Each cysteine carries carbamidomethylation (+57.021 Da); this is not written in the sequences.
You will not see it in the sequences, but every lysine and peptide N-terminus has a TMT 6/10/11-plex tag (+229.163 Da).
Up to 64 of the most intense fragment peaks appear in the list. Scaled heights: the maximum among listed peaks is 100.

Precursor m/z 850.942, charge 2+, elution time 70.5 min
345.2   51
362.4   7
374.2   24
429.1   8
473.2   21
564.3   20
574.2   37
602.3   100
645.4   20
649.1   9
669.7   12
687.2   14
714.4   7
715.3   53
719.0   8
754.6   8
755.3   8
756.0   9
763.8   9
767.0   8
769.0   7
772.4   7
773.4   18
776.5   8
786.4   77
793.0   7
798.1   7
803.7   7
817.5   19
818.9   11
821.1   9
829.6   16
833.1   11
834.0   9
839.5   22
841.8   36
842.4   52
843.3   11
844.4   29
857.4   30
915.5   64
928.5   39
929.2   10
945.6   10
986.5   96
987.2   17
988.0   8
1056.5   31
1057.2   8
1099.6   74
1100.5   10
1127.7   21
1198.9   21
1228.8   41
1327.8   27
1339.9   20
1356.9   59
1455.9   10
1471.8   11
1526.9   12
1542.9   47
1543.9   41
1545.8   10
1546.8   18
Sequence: DQEIAAAQAAEQAR
Estimated confidence: firm, 99%
Mods: only the fixed ones
Monoisotopic mass: 1699.8692 Da
Backbone bonds with an ion: 12 of 13
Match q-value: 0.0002
Residues whose order the peaks leave open: A10-E11
Explained peaks:
345.2   51 = b1
362.4   7 = none
374.2   24 = y3
429.1   8 = none
473.2   21 = b2
564.3   20 = none
574.2   37 = y5 or a3
602.3   100 = b3
645.4   20 = y6
649.1   9 = none
669.7   12 = none
687.2   14 = none
714.4   7 = none
715.3   53 = b4
719.0   8 = none
754.6   8 = none
755.3   8 = y7-H2O
756.0   9 = none
763.8   9 = none
767.0   8 = none
769.0   7 = none
772.4   7 = none
773.4   18 = y7
776.5   8 = none
786.4   77 = b5
793.0   7 = none
798.1   7 = none
803.7   7 = none
817.5   19 = none
818.9   11 = none
821.1   9 = none
829.6   16 = a6
833.1   11 = none
834.0   9 = none
839.5   22 = b6-H2O
841.8   36 = none
842.4   52 = precursor-H2O(2+)
843.3   11 = none
844.4   29 = y8
857.4   30 = b6
915.5   64 = y9
928.5   39 = b7
929.2   10 = none
945.6   10 = none
986.5   96 = y10
987.2   17 = none
988.0   8 = none
1056.5   31 = b8
1057.2   8 = none
1099.6   74 = y11
1100.5   10 = y11 iso1
1127.7   21 = b9
1198.9   21 = none
1228.8   41 = y12
1327.8   27 = b11
1339.9   20 = none
1356.9   59 = y13
1455.9   10 = b12
1471.8   11 = none
1526.9   12 = b13
1542.9   47 = none
1543.9   41 = none
1545.8   10 = none
1546.8   18 = none

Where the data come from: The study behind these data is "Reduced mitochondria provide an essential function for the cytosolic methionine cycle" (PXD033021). The sample was taken from Paratrimastix pyriformis. Proteins were digested with trypsin. These are CID spectra acquired on Orbitrap Fusion. Fragments were measured at unit resolution, so match them within 0.5 m/z.